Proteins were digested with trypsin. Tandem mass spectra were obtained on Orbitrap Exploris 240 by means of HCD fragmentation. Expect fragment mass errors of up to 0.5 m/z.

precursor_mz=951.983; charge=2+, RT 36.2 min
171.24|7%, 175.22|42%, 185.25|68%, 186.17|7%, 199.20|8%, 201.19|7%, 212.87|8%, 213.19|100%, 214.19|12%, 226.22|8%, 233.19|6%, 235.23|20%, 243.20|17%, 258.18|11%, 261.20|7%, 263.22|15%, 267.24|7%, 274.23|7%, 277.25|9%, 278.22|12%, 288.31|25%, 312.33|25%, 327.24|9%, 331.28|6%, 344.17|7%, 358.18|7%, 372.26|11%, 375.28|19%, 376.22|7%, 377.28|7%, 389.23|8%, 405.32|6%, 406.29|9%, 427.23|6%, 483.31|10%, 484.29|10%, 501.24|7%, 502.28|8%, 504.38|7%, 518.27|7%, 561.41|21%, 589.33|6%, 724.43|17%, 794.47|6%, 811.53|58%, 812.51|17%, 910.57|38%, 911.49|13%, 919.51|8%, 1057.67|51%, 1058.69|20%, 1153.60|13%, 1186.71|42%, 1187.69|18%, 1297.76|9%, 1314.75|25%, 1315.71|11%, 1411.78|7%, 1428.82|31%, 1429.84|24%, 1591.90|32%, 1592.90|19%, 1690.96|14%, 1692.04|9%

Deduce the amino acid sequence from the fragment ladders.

A neutral mass of 1901.951 Da follows from the precursor at m/z 951.983 with charge 2+.

y series (read from the C-terminus; start 19.018, water plus a proton):
y1 175.22: +156.20 = R
y2 274.23: +99.01 = V
y3 375.28: +101.05 = T
y4 504.38: +129.10 = E
y5 561.41: +57.03 = G
y6 724.43: +163.02 = Y
y7 811.53: +87.10 = S
y8 910.57: +99.04 = V
y9 1057.67: +147.10 = F
y10 1186.71: +129.04 = E
y11 1314.75: +128.04 = K/Q
y12 1428.82: +114.07 = N
y13 1591.90: +163.08 = Y
y14 1690.96: +99.06 = V
Last y ion to whole peptide (MH+): 212.00 = possibly D + P, or L/I + V

The b series is read from the N-terminus and starts from a proton (1.007):
b2 213.19: +212.18 = possibly D + P, or L/I + V
b3 312.33: +99.14 = V
b5 589.33: +277.00 = possibly N + Y

Reading, N- to C-terminus: <gap 212.18>VYN(K/Q)EFVSYGETVR (unresolved stretches are given as masses).

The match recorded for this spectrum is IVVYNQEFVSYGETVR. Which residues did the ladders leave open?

212.18 = IV (calculated 212.152)
The whole peptide comes to 1901.952 Da, against 1901.951 measured.

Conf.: confident
Fragment assignments:
* 175.22 = y1
* 274.23 = y2
* 375.28 = y3
* 504.38 = y4
* 561.41 = y5
* 724.43 = y6
* 811.53 = y7
* 910.57 = y8
* 1057.67 = y9
* 1186.71 = y10
* 1314.75 = y11
* 1428.82 = y12
* 1591.90 = y13
* 1690.96 = y14
* 213.19 = b2
* 312.33 = b3
* 589.33 = b5
* 358.18 = y3-NH3
* 794.47 = y7-NH3
* 1297.76 = y11-NH3
* 1411.78 = y12-NH3
* 185.25 = a2
* 812.51 = y7 iso1
* 911.49 = y8 iso1
* 1058.69 = y9 iso1
* 1187.69 = y10 iso1
* 1315.71 = y11 iso1
* 1429.84 = y12 iso1
* 1592.90 = y13 iso1
* 1692.04 = y14 iso1